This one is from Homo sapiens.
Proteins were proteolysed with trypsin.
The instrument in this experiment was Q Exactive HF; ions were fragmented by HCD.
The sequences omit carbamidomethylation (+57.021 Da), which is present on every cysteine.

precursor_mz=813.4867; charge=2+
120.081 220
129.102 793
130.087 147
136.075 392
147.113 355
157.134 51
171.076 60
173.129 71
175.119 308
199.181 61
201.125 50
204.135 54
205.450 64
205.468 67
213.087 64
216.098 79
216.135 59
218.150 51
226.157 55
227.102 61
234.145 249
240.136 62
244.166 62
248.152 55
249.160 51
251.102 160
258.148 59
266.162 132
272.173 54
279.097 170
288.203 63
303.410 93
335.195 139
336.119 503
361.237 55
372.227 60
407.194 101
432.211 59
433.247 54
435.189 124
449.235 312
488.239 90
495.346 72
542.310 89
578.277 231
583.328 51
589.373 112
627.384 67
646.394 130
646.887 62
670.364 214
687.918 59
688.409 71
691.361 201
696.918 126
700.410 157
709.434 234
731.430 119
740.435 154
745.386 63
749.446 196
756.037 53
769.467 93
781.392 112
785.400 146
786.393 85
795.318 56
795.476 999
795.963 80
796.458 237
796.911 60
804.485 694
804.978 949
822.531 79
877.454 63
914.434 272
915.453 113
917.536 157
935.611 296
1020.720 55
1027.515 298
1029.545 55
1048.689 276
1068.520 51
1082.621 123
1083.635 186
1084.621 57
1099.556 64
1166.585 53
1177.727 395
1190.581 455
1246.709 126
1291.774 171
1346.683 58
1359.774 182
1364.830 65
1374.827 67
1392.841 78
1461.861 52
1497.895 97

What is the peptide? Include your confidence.
KPLRVDLILENTSK
Match confidence: 99%
Competing matches: n/a

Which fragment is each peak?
[(147.113, "y1"), (234.145, "y2"), (335.195, "y3"), (449.235, "y4"), (578.277, "y5"), (691.361, "y6"), (917.536, "y8"), (1497.895, "y13"), (749.446, "y13^2"), (226.157, "b2"), (495.346, "b4"), (709.434, "b6"), (822.531, "b7"), (935.611, "b8"), (1048.689, "b9"), (1177.727, "b10"), (589.373, "b10^2"), (1291.774, "b11"), (646.394, "b11^2"), (1392.841, "b12"), (696.918, "b12^2"), (740.435, "b13^2"), (129.102, "y1-H2O"), (130.087, "y1-NH3"), (216.135, "y2-H2O"), (432.211, "y4-NH3"), (1374.827, "b12-H2O"), (687.918, "b12-H2O^2"), (688.409, "b12-NH3^2"), (1461.861, "b13-H2O"), (731.430, "b13-H2O^2"), (1364.830, "a12"), (804.485, "precursor-H2O^2"), (804.978, "precursor-NH3^2"), (216.098, "int. NT")]